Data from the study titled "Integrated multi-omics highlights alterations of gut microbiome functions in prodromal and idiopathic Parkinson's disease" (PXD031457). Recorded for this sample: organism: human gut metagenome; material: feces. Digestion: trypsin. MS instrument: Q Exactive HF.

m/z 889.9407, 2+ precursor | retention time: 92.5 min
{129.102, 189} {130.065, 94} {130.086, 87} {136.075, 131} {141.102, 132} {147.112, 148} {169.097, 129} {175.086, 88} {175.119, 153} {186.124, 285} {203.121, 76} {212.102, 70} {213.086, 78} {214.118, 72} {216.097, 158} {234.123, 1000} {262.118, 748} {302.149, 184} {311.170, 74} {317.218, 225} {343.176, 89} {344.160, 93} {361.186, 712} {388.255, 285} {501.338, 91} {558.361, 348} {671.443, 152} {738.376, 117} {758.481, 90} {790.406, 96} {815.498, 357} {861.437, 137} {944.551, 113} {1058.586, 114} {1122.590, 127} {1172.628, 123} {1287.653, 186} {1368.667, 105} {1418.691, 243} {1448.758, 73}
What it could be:
- NFVMDNNEGSLGLAGLK - 99%
Chemical formula: C76H123N21O26S
Calculated monoisotopic mass: 1777.8669 Da
Intensity explained: 68%
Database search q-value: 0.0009
Neutral mass: 1777.867 Da
Explained peaks:
- a(2), 234.12
- b(2), 262.12
- b(3), 361.19
- y(9), 815.50
- y(6), 558.36
- y(4), 388.26
- y(14), 1418.69
- y(3), 317.22
- y(1)-H2O, 129.10
- y(13), 1287.65
- y(7), 671.44
- y(1), 147.11
- y(12), 1172.63
- y(11), 1058.59
- b(3)-NH3, 344.16
- y(5), 501.34
- y(8), 758.48
- b(3)-H2O, 343.18
- y(1)-NH3, 130.09